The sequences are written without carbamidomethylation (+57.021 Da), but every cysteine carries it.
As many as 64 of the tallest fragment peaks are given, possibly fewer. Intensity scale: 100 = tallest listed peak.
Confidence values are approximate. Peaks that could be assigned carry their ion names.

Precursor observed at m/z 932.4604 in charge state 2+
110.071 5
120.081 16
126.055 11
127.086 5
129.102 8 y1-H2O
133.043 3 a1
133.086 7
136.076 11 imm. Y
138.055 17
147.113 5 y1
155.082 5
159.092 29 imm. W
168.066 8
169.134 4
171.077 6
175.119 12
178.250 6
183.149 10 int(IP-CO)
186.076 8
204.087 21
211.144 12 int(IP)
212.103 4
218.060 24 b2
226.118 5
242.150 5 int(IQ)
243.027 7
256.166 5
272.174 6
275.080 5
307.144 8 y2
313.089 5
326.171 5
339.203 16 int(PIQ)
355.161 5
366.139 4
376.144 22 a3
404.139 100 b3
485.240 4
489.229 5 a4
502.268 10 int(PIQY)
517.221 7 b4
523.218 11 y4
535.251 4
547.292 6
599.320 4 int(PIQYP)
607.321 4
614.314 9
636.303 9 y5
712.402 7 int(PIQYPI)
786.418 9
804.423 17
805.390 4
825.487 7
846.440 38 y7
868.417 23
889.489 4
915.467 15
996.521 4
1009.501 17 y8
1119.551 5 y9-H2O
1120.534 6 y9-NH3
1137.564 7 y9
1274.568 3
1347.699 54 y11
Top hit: CGWIPIQYPIISECK, probability 99%
Monoisotopic mass: 1862.9059 Da; Mass error: +0.2 ppm; Intensity explained: 59%; From protein: Noggin (NOG, Q13253); Taxon: Homo sapiens

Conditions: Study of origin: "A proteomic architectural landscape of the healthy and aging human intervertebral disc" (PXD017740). Sample from Homo sapiens. Conditions of this sample: material: intervertebral disc; extract: 4M guanidine hydrochloride extract, tryptic peptides; fraction: high pH reversed-phase fraction 2. enzyme=trypsin. Spectra were recorded on Orbitrap Fusion Lumos using HCD fragmentation.